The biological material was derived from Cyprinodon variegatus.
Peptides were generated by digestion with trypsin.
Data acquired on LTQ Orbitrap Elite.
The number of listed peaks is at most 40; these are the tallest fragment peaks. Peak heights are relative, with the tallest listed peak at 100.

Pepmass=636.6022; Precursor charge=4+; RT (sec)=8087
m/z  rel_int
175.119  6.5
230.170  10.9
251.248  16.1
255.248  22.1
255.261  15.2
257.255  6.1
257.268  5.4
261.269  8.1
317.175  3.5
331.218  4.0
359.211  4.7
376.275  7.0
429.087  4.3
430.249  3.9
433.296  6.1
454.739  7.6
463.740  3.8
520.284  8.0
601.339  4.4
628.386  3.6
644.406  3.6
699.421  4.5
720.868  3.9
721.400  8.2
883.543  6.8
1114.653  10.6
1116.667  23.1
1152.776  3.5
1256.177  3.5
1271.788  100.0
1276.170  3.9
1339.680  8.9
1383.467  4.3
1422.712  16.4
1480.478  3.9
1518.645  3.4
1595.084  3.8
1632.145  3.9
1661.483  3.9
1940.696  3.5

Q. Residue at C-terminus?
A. Lysine (K)

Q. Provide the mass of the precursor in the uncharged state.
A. 2542.380 Da, which is the difference m/z − 1.00728 multiplied by 4.

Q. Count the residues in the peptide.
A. 19 residues.

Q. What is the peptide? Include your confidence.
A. [+229.1629]-EELHSTLWNTAVVISNSGK[+229.1629] (0.99)

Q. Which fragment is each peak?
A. 1422.712: b10-H2O; 230.170: tag ion; 1339.680: b9; 721.400: y5; 520.284: b7 2+; 454.739: b6-H2O 2+; 376.275: y1; 433.296: y2; 359.211: b1; 601.339: b3; 331.218: a1; 720.868: b10 2+; 463.740: b6 2+

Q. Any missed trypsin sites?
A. None present.

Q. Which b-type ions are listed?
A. b1, b3, b6, b7, b9 and b10.